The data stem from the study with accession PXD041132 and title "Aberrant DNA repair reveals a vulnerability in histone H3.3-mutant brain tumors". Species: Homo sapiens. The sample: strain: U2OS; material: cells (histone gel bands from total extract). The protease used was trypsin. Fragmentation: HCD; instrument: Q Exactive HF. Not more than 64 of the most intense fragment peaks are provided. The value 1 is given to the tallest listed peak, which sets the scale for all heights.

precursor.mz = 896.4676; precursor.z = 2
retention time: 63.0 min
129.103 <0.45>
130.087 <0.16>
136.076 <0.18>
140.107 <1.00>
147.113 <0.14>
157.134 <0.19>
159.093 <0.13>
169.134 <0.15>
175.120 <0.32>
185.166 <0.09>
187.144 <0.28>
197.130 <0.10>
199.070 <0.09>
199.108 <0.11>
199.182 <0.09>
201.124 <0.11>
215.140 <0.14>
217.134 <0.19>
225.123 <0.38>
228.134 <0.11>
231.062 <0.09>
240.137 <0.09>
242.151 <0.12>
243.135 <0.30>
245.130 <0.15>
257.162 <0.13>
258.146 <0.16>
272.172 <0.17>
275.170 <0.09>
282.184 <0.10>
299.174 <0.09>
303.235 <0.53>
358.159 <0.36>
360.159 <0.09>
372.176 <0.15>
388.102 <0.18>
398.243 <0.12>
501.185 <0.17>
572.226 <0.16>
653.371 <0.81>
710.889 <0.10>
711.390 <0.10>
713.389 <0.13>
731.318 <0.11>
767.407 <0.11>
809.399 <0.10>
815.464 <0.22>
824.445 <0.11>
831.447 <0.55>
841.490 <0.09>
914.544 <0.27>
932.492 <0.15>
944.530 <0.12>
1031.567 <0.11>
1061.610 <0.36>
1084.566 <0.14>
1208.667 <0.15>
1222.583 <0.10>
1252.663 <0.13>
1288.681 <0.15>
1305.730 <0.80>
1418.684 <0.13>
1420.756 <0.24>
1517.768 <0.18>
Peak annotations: 147.113 is y1 +K, 275.170 is y2 +Q, 815.464 is y7, 914.544 is y8 +V, 1061.610 is y9 +F, 1208.667 is y10 +F, 1305.730 is y11 +P, 653.371 is y11++, 1420.756 is y12 +D, 710.889 is y12++, 243.135 is b2 +[+42.0106]-SL, 372.176 is b3 +E, 731.318 is b6 +DPF, 1418.684 is b12, 1517.768 is b13 +V, 129.103 is y1-H2O, 130.087 is y1-NH3, 257.162 is y2-H2O, 258.146 is y2-NH3, 1288.681 is y11-NH3, 225.123 is b2-H2O, 215.140 is a2, 358.159 is LED internal, 711.390 is y12++ isotope
Sequence: [+42.0106]-SLEDPFFVVRGEVQK
Est. probability: 99%
Other candidates: none
Molecular formula: C82H126N20O25
Calculated monoisotopic mass: 1790.9203 Da
Precursor mass error: +0.2 ppm
Matched intensity: 46%
Cleavages seen: 10 of 14
Protein match: Syntaxin-10 (STX10, O60499)
Position in protein: 2-16